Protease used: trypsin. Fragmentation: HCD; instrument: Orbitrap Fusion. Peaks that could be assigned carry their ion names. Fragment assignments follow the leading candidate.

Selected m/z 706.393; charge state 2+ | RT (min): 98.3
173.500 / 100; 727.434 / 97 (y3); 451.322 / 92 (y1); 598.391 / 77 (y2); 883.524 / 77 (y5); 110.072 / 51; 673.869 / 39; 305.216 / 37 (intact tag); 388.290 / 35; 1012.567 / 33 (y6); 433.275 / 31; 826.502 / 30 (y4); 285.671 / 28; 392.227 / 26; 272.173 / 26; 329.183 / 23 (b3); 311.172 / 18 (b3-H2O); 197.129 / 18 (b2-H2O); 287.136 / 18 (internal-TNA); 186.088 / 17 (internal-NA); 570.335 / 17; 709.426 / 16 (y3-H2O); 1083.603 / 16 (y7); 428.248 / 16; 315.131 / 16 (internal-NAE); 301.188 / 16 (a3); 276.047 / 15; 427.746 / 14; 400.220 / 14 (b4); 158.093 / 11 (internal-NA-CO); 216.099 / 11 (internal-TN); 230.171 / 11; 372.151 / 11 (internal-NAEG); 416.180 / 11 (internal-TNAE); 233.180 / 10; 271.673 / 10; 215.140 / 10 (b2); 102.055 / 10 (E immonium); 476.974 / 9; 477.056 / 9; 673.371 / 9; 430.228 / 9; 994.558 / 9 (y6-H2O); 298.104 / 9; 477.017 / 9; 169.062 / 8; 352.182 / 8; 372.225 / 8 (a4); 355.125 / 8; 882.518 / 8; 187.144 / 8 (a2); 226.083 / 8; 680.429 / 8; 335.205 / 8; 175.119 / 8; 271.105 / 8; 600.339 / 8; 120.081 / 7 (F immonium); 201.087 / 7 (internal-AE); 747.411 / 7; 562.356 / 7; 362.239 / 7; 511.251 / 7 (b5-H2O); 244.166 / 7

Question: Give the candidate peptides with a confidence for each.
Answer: LTNAEGVEFK(+304.21)
Est. probability: 0.99

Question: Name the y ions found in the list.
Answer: y1, y2, y3, y4, y5, y6 and y7.

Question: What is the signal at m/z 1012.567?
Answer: The peak at m/z 1012.567 is assigned to y6, which represents the last 6 residues (EGVEFK), charge 1+.